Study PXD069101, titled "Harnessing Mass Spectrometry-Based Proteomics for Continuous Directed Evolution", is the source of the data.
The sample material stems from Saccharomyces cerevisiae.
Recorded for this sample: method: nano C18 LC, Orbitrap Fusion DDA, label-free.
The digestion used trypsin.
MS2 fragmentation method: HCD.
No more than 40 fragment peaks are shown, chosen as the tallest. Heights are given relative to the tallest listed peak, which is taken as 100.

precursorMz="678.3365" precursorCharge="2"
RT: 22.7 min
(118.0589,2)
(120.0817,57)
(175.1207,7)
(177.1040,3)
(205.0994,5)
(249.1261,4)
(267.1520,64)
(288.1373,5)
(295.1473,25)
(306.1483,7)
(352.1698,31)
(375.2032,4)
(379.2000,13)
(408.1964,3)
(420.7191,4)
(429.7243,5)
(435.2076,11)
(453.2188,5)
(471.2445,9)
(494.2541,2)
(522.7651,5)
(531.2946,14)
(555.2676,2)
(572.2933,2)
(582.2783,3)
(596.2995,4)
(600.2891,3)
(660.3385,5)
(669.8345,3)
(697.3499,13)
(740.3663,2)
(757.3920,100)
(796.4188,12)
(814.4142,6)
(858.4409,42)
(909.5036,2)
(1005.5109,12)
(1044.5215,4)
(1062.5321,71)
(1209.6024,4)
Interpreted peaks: 120.0817 is immonium F, 697.3499 is y(6), 796.4188 is y(7), 175.1207 is y(1), 909.5036 is y(8)
Proposed peptide: MSNNLVGGFFNR, probability 0.50
Precursor neutral mass: 1354.658 Da